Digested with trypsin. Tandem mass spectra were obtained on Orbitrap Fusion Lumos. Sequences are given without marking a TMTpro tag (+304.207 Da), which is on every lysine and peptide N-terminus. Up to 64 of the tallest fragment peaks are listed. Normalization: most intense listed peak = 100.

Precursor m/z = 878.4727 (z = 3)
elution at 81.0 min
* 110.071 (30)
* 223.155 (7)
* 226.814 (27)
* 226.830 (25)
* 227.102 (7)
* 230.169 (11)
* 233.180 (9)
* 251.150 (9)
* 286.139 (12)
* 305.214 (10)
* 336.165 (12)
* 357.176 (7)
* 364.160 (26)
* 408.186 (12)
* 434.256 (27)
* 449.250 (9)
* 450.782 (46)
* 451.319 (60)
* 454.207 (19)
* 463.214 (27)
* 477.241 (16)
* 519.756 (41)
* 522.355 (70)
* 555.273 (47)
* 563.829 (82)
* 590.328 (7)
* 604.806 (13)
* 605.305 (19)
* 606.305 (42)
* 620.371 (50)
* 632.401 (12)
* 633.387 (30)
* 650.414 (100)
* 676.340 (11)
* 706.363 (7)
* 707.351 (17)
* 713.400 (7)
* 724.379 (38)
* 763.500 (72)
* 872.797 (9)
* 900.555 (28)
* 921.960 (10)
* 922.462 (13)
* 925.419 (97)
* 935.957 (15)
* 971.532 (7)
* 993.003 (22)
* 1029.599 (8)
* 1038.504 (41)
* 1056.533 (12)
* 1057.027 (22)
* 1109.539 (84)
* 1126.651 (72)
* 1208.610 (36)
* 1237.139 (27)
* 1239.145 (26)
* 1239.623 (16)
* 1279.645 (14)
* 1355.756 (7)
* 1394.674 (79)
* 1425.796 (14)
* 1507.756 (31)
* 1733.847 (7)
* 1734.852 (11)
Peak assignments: [(451.319, "y1"), (522.355, "y2"), (650.414, "y3"), (763.500, "y4"), (900.555, "y5"), (450.782, "y5++"), (1029.599, "y6"), (1126.651, "y7"), (563.829, "y7++"), (620.371, "y8++"), (1425.796, "y10"), (713.400, "y10++"), (434.256, "b1"), (606.305, "b3"), (707.351, "b4"), (925.419, "b5"), (1038.504, "b6"), (1109.539, "b7"), (1208.610, "b8"), (1279.645, "b9"), (1394.674, "b10"), (1507.756, "b11"), (1733.847, "b13"), (935.957, "b14++"), (1056.533, "b16++"), (632.401, "y3-H2O"), (633.387, "y3-NH3"), (872.797, "p-NH3+++"), (223.155, "internal HL-CO"), (227.102, "internal PE"), (251.150, "internal HL"), (286.139, "internal VAD"), (357.176, "internal AVAD"), (364.160, "internal PEH"), (477.241, "internal LPEH"), (605.305, "internal PEHLQ"), (676.340, "internal PEHLQA"), (110.071, "immonium H"), (305.214, "tag ion"), (1057.027, "b16++ isotope"), (1734.852, "b13 isotope")]
Likeliest peptide: EGDTW(+31.99)LAVADLPEHLQAK [90%]
PTMs: dioxidation on W5 | Molecular formula: C105[13C]14H187N25[15N]4O37 | Calculated monoisotopic mass: 2632.3994 Da | Backbone bonds with an ion: 16 of 17 | Source protein: Probable cytochrome C-type biogenesis protein (Bd1606, Q6MMM1) | Protein positions: 162-179 | Taxon: Bdellovibrio bacteriovorus | Measured neutral mass: 2632.396 Da | Stretches of unproven order: G2-D3